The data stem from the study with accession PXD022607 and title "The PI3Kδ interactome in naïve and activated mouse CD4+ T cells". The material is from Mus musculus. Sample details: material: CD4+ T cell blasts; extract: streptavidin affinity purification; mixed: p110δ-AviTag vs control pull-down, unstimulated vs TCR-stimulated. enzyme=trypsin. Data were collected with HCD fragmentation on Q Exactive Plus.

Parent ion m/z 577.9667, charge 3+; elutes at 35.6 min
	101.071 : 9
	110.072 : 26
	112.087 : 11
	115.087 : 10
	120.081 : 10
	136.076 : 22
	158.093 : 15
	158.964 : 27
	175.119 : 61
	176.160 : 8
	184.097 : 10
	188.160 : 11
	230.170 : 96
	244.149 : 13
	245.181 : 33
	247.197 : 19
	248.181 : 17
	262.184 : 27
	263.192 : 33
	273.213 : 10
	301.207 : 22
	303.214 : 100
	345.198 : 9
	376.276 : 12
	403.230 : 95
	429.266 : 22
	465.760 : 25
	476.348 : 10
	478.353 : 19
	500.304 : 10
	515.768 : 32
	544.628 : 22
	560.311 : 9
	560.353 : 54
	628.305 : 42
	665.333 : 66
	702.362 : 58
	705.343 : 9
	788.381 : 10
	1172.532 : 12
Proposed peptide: [TMT6plex]-AQASDNREIDK[Succinyl]R (prob. 90%)
Modified residues: a TMT 6/10/11-plex tag on the N-terminus and succinylation on K11
Calculated mass: 1730.8750 Da
Mass error: +1.9 ppm
Share of listed intensity explained: 46%
Observed mass: 1730.878 Da
Order not shown by the fragments: S4-D5, N6-D10
Labelled peaks:
101.071,Imm-Q
112.087,Imm-R-NH3
158.093,y1-NH3
175.119,y1
230.170,tag ion
273.213,a1
301.207,b1
403.230,y2
429.266,b2
500.304,b3
515.768,y7²⁺
665.333,b10²⁺
702.362,b5